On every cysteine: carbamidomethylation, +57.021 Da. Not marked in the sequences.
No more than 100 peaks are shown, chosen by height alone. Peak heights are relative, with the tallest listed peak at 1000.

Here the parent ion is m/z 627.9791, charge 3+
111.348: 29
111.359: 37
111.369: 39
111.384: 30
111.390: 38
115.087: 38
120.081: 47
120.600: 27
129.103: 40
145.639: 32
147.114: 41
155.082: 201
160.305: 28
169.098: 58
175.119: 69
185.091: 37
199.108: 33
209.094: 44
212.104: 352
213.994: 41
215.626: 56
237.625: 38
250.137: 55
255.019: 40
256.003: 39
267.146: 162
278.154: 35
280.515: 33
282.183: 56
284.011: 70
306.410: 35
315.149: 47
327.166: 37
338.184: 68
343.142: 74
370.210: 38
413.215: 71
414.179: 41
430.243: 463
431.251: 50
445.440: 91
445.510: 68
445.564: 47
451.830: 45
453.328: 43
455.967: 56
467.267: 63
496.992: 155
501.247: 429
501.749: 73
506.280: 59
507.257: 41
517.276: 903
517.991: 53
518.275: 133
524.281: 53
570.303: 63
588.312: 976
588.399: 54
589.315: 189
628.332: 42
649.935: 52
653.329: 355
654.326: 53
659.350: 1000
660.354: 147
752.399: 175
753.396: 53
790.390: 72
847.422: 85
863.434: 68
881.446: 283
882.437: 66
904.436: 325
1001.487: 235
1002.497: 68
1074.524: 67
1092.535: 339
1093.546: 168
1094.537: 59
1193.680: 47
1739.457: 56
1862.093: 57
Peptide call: PALGGAGEVEPGGMAASPTGR (0.99)
PTMs: none; Chemical formula: C78H128N24O28S; Matched intensity: 79%; Backbone bonds with an ion: 15 of 20; From protein: Golgi-associated RAB2 interactor protein 5A (GARIN5A, Q6IPT2); Organism: Homo sapiens; Precursor neutral mass: 1880.915 Da
Peak labels:
659.350,y(7)
588.312,y(6)
517.276,y(5)
430.243,y(4)
501.247,y(11)^2
653.329,b(8)
212.104,int PGG
1092.535,b(13)
904.436,y(10)
881.446,b(10)
1001.487,y(11)
155.082,int PG
589.315,y(6) M+1
752.399,b(9)
1093.546,b(13) M+1
660.354,y(7) M+1
518.275,y(5) M+1
847.422,y(9)
343.142,int PGGM
501.749,y(11)^2 M+1
790.390,y(8)
413.215,y(4)-NH3
175.119,y(1)
863.434,b(10)-H2O
1002.497,y(11) M+1
1074.524,b(13)-H2O
570.303,y(6)-H2O
467.267,b(6)
506.280,b(7)-H2O
169.098,b(2)
282.183,b(3)
215.626,y(4)^2
250.137,y(5)-H2O^2
524.281,b(7)
753.396,b(9) M+1
654.326,b(8) M+1
431.251,y(4) M+1
414.179,int PGGMA
327.166,int AASP
185.091,int SP
199.108,int PT

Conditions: Species of origin: Homo sapiens. Digestion of the proteins employed trypsin. Fragmented by HCD.